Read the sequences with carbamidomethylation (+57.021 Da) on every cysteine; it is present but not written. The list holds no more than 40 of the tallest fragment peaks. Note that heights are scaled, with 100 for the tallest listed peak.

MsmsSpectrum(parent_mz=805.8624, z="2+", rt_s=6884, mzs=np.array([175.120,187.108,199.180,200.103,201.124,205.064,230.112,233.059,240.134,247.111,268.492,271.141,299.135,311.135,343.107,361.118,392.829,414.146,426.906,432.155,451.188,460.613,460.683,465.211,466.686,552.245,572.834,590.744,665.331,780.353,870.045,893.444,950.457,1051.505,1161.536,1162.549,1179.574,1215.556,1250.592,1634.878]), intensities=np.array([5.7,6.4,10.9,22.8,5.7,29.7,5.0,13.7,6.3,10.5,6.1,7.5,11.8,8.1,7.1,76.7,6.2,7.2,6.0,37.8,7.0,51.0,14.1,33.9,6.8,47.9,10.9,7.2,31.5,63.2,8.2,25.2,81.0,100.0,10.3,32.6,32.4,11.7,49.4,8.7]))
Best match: CAQ(+0.98)AQTGIDLSGCTK
Confidence: 99%
Other candidates: -
Mods: deamidation on Q3
Mass error: +1.6 ppm
Share of listed intensity explained: 72%
Bonds covered: 9 of 14
Taxon: Homo sapiens
Precursor neutral mass: 1609.710 Da
Ions assigned: [(465.21, "y4"), (552.25, "y5 +S"), (665.33, "y6 +L"), (780.35, "y7 +D"), (893.44, "y8 +I"), (950.46, "y9 +G"), (1051.51, "y10 +T"), (1179.57, "y11 +Q"), (1250.59, "y12 +A"), (361.12, "b3 +CAQ(+0.98)"), (432.16, "b4 +A"), (1161.54, "y11-H2O"), (1162.55, "y11-NH3"), (343.11, "b3-H2O"), (414.15, "b4-H2O"), (200.10, "internal AQ"), (201.12, "internal LS"), (230.11, "internal QT")]

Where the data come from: Organism of origin: Homo sapiens. Proteins were cut into peptides with trypsin. Acquired with HCD fragmentation.